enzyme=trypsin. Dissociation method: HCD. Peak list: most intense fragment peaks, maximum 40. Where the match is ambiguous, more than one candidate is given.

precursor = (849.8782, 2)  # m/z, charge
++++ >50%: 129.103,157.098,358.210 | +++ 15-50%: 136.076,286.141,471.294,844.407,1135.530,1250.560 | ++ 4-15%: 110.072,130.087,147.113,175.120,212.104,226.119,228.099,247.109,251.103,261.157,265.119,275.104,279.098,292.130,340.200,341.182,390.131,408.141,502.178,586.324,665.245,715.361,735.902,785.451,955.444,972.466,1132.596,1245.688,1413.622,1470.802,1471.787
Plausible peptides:
  GVEYDYQEEDLPNK (0.99)
Theoretical neutral mass: 1697.7421 Da; Bond coverage: 12 of 13; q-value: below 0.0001; Measured neutral mass: 1697.742 Da; Residues whose order the peaks leave open: G1-V2
Fragment assignments: 147.113 -> y1, 261.157 -> y2, 358.210 -> y3, 471.294 -> y4, 586.324 -> y5, 715.361 -> y6, 844.407 -> y7, 972.466 -> y8, 1135.530 -> y9, 1250.560 -> y10, 1413.622 -> y11, 157.098 -> b2, 286.141 -> b3, 130.087 -> y1-17, 340.200 -> y3-18, 341.182 -> y3-17, 955.444 -> y8-17, 129.103 -> a2, 212.104 -> int. PN, 251.103 -> int. YD-28, 279.098 -> int. YD, 292.130 -> int. YQ, 390.131 -> int. EYD-18, 408.141 -> int. EYD, 502.178 -> int. QEED, 136.076 -> Y immonium